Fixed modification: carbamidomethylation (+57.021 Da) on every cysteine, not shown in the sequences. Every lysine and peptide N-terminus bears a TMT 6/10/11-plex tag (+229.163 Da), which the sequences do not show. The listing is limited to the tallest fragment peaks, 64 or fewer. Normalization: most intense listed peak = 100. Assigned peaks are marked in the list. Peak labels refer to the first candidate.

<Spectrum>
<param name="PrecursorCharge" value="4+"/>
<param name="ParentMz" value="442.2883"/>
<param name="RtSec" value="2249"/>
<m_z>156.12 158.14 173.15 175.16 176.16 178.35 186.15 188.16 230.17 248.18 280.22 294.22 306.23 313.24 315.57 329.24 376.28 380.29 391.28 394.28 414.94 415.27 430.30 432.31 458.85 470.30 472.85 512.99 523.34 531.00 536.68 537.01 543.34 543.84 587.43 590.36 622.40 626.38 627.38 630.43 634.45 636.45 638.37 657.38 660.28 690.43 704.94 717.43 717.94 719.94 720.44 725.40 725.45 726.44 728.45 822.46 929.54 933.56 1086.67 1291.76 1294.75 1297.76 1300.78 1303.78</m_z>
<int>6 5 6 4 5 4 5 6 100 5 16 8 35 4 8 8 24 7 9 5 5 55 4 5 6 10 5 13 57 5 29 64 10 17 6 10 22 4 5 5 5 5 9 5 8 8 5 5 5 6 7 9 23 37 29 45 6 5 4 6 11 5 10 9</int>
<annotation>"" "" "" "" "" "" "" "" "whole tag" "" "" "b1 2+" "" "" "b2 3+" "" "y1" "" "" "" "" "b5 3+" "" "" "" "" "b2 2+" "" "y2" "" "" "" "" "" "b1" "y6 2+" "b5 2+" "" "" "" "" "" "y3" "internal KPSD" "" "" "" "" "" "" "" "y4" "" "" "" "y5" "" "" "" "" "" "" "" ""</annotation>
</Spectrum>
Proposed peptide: KKPSDFK 99%
Mods: only the fixed ones
Molecular formula: C71[13C]16H144N14[15N]4O19
Precursor error: -1.8 ppm
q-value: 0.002
From protein: Transcriptional regulator ATRX (ATRX, P46100)
Location: 993-999
Species: Homo sapiens
Neutral mass: 1765.124 Da
Order not fixed by the main ion series: none

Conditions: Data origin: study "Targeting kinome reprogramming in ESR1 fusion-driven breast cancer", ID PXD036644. The study's record names Homo sapiens and Mus musculus. Experimental condition: material: patient-derived xenograft tumor; clinical group: ER-positive breast cancer; fraction: 04. Peptides were generated by digestion with trypsin. Acquired on LTQ Orbitrap with HCD.